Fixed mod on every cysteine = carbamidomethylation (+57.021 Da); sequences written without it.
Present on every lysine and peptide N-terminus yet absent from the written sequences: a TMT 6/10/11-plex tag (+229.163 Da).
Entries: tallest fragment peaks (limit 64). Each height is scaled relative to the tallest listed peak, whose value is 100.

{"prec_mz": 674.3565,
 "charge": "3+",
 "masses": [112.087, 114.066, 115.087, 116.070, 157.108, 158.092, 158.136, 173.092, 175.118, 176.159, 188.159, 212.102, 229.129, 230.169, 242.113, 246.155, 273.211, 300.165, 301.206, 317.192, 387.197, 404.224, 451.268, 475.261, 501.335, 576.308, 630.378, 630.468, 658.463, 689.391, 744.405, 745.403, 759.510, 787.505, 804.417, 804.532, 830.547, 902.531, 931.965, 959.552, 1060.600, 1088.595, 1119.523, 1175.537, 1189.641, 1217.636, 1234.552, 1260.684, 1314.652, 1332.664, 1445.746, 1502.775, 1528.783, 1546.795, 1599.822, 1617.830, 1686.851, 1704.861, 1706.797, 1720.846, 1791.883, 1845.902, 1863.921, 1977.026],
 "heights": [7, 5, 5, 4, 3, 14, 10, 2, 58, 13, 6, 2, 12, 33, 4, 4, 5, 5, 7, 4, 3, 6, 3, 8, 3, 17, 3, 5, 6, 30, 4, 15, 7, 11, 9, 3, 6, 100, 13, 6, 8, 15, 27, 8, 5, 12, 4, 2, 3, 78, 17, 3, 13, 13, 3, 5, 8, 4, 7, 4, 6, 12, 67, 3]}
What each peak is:
175.118	y1 +R
246.155	y2 +A
317.192	y3 +A
404.224	y4 +S
475.261	y5 +A
576.308	y6 +T
689.391	y7 +I
804.417	y8 +D
1119.523	y11 +GEE
1234.552	y12 +N(+0.98)
1720.846	y14 +KE
301.206	b1 +A
658.463	b2 +K
787.505	b3 +E
902.531	b4 +N(+0.98)
959.552	b5 +G
1088.595	b6 +E
1217.636	b7 +E
1332.664	b8 +D
1445.746	b9 +I
1546.795	b10 +T
1617.830	b11 +A
1704.861	b12 +S
157.108	y1-H2O
158.092	y1-NH3
229.129	y2-NH3
300.165	y3-NH3
387.197	y4-NH3
1314.652	b8-H2O
1528.783	b10-H2O
1599.822	b11-H2O
1686.851	b12-H2O
273.211	a1
630.468	a2
759.510	a3
1060.600	a6
1189.641	a7
173.092	internal TA
112.087	immonium R-NH3
230.169	whole tag
ID: AKEN(+0.98)GEEDITASAAR
Reliability: 0.99
Lower-ranked matches: none found
Chemical formula: C78[13C]8H143N21[15N]2O32
Source protein: Spectrin beta chain (NEMVEDRAFT_v1g165235, A7S1C0)
Position in protein: 2123-2137
Observed mass: 2020.048 Da
Order not fixed by the main ion series: none

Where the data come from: The sample comes from Nematostella vectensis. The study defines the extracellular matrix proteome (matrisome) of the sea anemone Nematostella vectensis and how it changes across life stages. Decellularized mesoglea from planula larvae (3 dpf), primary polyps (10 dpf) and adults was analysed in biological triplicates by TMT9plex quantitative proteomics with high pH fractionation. Conditions of this sample: material: decellularized mesoglea (extracellular matrix). Enzymatic digestion was performed using trypsin. Instrument used: Q Exactive.